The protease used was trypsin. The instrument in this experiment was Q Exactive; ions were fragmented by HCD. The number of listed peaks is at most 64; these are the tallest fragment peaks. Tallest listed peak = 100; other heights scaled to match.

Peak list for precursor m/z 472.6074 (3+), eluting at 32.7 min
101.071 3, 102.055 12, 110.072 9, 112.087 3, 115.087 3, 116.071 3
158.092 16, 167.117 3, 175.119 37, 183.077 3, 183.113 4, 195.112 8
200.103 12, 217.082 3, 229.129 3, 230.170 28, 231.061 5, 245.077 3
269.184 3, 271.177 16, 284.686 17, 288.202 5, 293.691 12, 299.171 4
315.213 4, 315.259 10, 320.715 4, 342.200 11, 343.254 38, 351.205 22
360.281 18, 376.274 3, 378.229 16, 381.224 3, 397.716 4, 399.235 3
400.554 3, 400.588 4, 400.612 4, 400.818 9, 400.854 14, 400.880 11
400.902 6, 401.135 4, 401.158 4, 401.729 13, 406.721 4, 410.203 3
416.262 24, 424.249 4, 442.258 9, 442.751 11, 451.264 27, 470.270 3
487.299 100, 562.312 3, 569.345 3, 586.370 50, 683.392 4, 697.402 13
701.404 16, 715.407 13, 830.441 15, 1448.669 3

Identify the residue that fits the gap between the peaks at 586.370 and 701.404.
The step is 115.034; aspartate (D) has residue mass 115.027 and matches it.

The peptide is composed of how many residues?
It has 10 residues.

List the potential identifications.
LK(tmt)DDEVAQLR
Posterior probability: 99%
Competing matches: nothing close

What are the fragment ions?
imm. Q 101.071
imm. E 102.055
imm. R-NH3 112.087
y1-NH3 158.092
y1 175.119
AQ internal 200.103
DE-CO internal 217.082
tag ion 230.170
DD internal 231.061
DE internal 245.077
y2-NH3 271.177
b3-H2O 2+ 284.686
y2 288.202
b3 2+ 293.691
VAQ internal 299.171
b4-H2O 2+ 342.200
b4 2+ 351.205
y3-NH3 399.235
b5-H2O 2+ 406.721
y3 416.262
y4-NH3 470.270
y4 487.299
b3-NH3 569.345
b3 586.370
b4-H2O 683.392
y6-H2O 697.402
b4 701.404
y6 715.407
b5 830.441

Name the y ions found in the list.
y1, y2, y3, y4 and y6.

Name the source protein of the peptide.
L-lactate dehydrogenase B chain (Ldhb, P42123), residues 309 to 318.

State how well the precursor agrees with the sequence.
The theoretical value, m/z 472.6067, yields a relative error of +1.5 ppm.